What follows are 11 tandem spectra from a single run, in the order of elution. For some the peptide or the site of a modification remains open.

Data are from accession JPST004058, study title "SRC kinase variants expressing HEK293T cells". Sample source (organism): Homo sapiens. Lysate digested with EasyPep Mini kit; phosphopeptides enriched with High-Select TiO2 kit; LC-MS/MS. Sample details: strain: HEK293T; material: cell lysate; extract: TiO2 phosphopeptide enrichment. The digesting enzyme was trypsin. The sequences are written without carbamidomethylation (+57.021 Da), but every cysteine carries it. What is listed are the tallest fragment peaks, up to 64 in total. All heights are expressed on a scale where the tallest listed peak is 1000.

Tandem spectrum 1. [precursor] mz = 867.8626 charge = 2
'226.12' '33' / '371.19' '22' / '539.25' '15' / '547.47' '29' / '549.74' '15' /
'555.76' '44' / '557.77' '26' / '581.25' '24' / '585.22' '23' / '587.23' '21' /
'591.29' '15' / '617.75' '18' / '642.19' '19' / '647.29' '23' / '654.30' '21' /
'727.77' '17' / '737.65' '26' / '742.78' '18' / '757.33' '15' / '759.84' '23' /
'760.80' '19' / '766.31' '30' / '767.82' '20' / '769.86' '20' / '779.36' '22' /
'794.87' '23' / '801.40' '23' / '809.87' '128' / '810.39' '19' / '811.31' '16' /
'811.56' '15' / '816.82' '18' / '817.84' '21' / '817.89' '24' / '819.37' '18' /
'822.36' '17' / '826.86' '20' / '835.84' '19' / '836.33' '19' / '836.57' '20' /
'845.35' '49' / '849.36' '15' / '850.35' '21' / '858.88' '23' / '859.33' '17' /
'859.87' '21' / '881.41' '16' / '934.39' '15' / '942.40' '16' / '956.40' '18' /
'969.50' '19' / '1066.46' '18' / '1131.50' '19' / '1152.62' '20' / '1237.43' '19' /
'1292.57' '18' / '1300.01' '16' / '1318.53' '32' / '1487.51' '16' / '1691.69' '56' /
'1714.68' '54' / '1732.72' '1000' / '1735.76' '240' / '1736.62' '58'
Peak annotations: 1318.53 is y_12; 779.36 is y_7; 654.30 is y_13-H3PO4 2+; 760.80 is y_14 2+; 811.31 is y_15 2+; 757.33 is b_8-H3PO4; 591.29 is y_5
Interpretation: LTDSS(ph)PSSTSTSNSQR, 35%; or LTDSSPSS(ph)TSTSNSQR, 20%; or LTDSSPS(ph)STSTSNSQR, 10%; or LTDSSPSSTS(ph)TSNSQR, 5%; or other, 30%

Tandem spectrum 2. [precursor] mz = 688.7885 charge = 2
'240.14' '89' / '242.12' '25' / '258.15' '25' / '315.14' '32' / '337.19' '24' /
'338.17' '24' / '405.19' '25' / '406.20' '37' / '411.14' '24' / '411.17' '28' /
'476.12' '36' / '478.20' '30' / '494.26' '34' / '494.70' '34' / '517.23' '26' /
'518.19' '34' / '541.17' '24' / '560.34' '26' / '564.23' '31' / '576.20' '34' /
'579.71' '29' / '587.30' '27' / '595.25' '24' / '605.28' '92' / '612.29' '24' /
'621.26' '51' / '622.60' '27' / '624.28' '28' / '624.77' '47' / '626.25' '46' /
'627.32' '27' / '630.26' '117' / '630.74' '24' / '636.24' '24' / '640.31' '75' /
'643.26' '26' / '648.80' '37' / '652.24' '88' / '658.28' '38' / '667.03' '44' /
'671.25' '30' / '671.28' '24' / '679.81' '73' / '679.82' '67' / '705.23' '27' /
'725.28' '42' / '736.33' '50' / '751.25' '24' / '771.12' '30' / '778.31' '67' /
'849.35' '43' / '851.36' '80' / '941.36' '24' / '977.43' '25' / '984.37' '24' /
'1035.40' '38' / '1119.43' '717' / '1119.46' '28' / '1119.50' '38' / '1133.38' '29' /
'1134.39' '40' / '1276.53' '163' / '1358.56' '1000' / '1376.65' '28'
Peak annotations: 1119.43 is y_9; 240.14 is b_2-H2O; 778.31 is y_6; 624.28 is y_10 2+; 258.15 is b_2; 941.36 is b_7; 337.19 is b_3-H2O; 338.17 is b_3-NH3
Interpretation: EKPDEY(ph)VSSSR, 85%; or other, 15%

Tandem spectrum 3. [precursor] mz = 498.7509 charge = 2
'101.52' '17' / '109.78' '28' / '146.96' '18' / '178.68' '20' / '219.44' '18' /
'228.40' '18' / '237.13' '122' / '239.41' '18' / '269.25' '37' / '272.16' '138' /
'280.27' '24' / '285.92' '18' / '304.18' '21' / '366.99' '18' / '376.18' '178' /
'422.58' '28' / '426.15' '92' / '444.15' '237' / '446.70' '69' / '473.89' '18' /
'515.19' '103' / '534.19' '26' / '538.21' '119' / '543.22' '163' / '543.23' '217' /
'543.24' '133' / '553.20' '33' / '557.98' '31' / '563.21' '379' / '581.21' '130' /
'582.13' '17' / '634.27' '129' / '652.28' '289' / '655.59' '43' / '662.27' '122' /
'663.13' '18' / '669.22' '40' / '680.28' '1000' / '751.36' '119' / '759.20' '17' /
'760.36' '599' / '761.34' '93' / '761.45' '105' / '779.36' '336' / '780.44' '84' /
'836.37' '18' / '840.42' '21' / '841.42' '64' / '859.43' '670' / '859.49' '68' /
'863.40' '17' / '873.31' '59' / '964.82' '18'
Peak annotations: 680.28 is b_5; 859.43 is y_7; 760.36 is y_6; 563.21 is b_4-H2O; 652.28 is a_5; 444.15 is int(VTY(ph)); 543.22 is int(VTY(ph)V); 581.21 is b_4; 237.13 is b_2; 662.27 is b_5-H2O; 761.34 is b_6-H2O; 426.15 is int(VTY(ph)-H2O); 841.42 is y_7-H2O
Interpretation: HVTY(ph)VVAK, 95%

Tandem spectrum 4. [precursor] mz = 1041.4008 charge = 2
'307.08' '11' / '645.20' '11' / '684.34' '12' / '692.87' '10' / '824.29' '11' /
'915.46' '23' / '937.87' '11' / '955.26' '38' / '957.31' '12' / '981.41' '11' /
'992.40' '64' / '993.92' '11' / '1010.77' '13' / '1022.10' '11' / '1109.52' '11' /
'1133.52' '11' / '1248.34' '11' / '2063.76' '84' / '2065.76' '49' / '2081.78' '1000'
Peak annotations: 2081.78 is prec; 992.40 is prec-H3PO4 2+; 955.26 is b_8; 915.46 is y_9; 1109.52 is y_11-H2O; 645.20 is b_6-H3PO4
Interpretation: SHS(ph)PSS(ph)PDPDTPSPVGDSR, 25%; or S(ph)HSPSS(ph)PDPDTPSPVGDSR, 15%; or S(ph)HS(ph)PSSPDPDTPSPVGDSR, 10%; or SHS(ph)PS(ph)SPDPDTPSPVGDSR, 5%; or other, 45%

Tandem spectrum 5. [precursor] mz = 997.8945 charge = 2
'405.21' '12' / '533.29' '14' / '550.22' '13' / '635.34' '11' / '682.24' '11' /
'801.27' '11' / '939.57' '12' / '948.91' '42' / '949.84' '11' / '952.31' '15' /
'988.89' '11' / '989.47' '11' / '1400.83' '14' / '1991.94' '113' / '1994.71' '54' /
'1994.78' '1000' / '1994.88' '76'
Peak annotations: 1994.78 is prec; 948.91 is prec-H3PO4 2+; 405.21 is y_3; 988.89 is prec-H2O 2+; 682.24 is b_6
Interpretation: KS(ph)PSSDSWTCADTSTER, 35%; or KSPS(ph)SDSWTCADTSTER, 10%; or KSPSS(ph)DSWTCADTSTER, 10%; or other, 45%

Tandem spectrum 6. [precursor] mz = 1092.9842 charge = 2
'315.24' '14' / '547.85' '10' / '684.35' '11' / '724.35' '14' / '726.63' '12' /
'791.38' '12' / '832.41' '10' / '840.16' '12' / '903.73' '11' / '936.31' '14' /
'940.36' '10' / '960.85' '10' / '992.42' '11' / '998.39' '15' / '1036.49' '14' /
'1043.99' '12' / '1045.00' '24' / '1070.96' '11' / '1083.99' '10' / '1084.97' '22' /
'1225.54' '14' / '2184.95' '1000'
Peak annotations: 2184.95 is prec; 998.39 is y_8; 1043.99 is prec-H3PO4 2+; 684.35 is y_6; 1083.99 is prec-H2O 2+
Interpretation: SLGGESSGGTTPVGS(ph)FHTEAAR, 30%; or SLGGESSGGTT(ph)PVGSFHTEAAR, 10%; or S(ph)LGGESSGGTTPVGSFHTEAAR, 5%; or other, 55%

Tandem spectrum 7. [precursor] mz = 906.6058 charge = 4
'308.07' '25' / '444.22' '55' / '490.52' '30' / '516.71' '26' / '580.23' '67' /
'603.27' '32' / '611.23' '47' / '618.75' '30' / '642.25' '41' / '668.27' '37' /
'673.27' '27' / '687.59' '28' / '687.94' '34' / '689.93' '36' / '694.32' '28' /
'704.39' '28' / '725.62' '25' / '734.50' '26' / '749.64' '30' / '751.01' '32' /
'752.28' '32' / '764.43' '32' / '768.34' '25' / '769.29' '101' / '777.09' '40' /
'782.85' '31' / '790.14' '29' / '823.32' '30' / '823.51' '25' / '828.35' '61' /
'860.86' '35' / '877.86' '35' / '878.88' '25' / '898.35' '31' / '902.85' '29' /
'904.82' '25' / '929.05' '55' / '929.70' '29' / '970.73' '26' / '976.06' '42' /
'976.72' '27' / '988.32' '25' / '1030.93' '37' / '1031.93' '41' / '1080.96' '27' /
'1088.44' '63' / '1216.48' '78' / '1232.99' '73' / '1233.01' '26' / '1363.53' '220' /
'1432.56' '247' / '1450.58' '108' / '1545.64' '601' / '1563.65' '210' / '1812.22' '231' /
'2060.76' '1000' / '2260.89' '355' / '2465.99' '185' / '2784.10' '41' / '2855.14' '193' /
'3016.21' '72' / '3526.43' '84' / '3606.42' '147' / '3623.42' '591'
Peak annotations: 2060.76 is y_19; 1545.64 is b_16-H2O; 3623.42 is prec; 2260.89 is y_21; 1432.56 is b_15-H2O; 1812.22 is prec 2+; 1363.53 is b_14; 1563.65 is b_16; 2855.14 is b_28; 1450.58 is b_15; 769.29 is y_7; 1216.48 is b_13; 1232.99 is y_23 2+; 580.23 is b_12 2+; 828.35 is b_9; 444.22 is y_4; 976.06 is b_29 3+; 2784.10 is b_27; 642.25 is b_7; 877.86 is y_34 4+; 687.59 is y_19 3+; 673.27 is b_14-H2O 2+
Interpretation: DSGHGSTSVDSEGFSIPDTGSHCSSEYAASS(ph)PGDR, 70%; or DSGHGSTSVDSEGFSIPDTGSHCSSEYAAS(ph)SPGDR, 20%

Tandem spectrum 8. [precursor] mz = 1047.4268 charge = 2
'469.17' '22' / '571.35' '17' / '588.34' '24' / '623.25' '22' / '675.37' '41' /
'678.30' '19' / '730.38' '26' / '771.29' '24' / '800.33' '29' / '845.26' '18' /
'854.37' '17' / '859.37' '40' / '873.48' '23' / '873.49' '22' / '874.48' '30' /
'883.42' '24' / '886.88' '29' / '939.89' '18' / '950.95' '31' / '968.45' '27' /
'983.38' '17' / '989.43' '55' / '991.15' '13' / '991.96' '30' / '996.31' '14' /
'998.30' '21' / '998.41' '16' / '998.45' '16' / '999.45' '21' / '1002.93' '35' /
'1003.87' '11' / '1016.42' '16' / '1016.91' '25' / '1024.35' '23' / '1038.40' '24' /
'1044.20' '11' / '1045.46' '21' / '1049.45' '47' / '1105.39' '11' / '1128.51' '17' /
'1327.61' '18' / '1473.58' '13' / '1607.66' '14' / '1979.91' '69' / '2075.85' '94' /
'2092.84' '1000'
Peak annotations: 675.37 is y_7; 859.37 is y_16 2+; 588.34 is y_6; 873.48 is y_9; 1327.61 is y_13; 998.45 is prec-H3PO4 2+
Interpretation: SECQDM(ox)SLSS(ph)PTSVLGGSR, 60%; or SECQDM(ox)SLS(ph)SPTSVLGGSR, 20%; or SECQDM(ox)S(ph)LSSPTSVLGGSR, 5%

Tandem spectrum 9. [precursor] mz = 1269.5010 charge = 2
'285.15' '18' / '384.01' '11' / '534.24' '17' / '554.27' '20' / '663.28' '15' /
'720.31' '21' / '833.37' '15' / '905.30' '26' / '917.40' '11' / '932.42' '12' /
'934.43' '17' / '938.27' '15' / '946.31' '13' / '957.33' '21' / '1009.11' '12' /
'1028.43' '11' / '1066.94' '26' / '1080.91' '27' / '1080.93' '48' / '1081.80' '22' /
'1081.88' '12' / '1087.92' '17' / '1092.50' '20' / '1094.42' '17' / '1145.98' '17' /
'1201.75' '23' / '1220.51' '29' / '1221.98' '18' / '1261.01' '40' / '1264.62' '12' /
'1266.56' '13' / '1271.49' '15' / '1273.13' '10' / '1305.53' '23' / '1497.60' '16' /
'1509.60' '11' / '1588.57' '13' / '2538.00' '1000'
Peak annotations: 2538.00 is prec; 1261.01 is prec-NH3 2+; 1220.51 is prec-H3PO4 2+; 534.24 is y_4; 663.28 is y_5; 833.37 is b_7; 1588.57 is y_13-H2O; 932.42 is b_8
Interpretation: SYQPWGNVPDANYTS(ph)DEEEEK, 30%; or SYQPWGNVPDANYT(ph)SDEEEEK, 15%; or SYQPWGNVPDANY(ph)TSDEEEEK, 15%; or other, 40%

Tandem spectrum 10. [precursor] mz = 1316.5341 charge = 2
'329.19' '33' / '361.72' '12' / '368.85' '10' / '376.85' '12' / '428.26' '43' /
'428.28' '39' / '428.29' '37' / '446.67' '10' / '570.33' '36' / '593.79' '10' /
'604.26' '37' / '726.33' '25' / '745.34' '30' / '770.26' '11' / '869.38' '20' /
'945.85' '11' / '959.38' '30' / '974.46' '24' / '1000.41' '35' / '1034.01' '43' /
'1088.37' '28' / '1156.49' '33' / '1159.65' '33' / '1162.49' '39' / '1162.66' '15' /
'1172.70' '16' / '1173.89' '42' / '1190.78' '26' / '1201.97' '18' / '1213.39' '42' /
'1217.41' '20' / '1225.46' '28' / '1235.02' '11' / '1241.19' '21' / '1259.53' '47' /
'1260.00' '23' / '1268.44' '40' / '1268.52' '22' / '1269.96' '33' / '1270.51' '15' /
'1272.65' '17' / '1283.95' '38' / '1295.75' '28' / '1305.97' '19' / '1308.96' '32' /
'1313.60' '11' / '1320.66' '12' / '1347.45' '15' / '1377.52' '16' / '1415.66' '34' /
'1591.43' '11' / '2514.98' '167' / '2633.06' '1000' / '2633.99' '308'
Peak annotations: 428.26 is y_4; 604.26 is b_5; 1415.66 is y_13; 329.19 is y_3; 1088.37 is b_9; 1260.00 is y_22 2+; 1217.41 is b_10; 1377.52 is b_12-H3PO4
Interpretation: IMEETS(ph)GMEEEEEEESIAAVPGR, 85%; or other, 15%

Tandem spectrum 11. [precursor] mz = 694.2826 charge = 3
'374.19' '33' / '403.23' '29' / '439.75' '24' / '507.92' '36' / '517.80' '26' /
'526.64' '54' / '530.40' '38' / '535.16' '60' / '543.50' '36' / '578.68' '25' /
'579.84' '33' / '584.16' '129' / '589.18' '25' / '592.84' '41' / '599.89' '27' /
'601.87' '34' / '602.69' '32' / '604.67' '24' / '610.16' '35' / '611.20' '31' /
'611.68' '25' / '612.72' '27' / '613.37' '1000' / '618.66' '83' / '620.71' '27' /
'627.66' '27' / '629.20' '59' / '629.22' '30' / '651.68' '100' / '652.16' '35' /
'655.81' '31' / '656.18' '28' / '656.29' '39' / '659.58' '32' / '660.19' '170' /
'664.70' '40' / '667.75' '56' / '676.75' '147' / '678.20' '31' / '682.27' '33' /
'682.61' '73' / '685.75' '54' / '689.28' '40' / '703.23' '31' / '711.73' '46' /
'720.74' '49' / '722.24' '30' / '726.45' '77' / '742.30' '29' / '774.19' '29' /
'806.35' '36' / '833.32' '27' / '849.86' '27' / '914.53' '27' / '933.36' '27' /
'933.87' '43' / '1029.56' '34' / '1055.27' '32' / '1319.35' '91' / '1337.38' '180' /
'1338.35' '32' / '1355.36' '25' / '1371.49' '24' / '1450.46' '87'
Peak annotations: 613.37 is y_5; 1337.38 is b_11-H2O; 584.16 is b_9 2+; 1450.46 is b_12-H2O; 618.66 is b_10-H2O 2+; 726.45 is y_6; 535.16 is b_9-H3PO4 2+; 629.20 is b_11-H3PO4 2+; 685.75 is b_12-H3PO4 2+; 526.64 is b_8 2+; 806.35 is y_13 2+; 1029.56 is y_9; 1338.35 is b_11-NH3; 678.20 is b_11 2+; 403.23 is y_3; 774.19 is b_6; 914.53 is y_8; 849.86 is y_14 2+; 627.66 is b_10 2+; 1355.36 is b_11; 578.68 is b_10-H3PO4 2+; 589.18 is b_5-H2O
Interpretation: S(ph)QSSHS(ph)YDDSTLPLIDR, 30%; or SQS(ph)SHS(ph)YDDSTLPLIDR, 15%; or S(ph)QSSHSY(ph)DDSTLPLIDR, 15%; or S(ph)QSS(ph)HSYDDSTLPLIDR, 10%; or other, 30%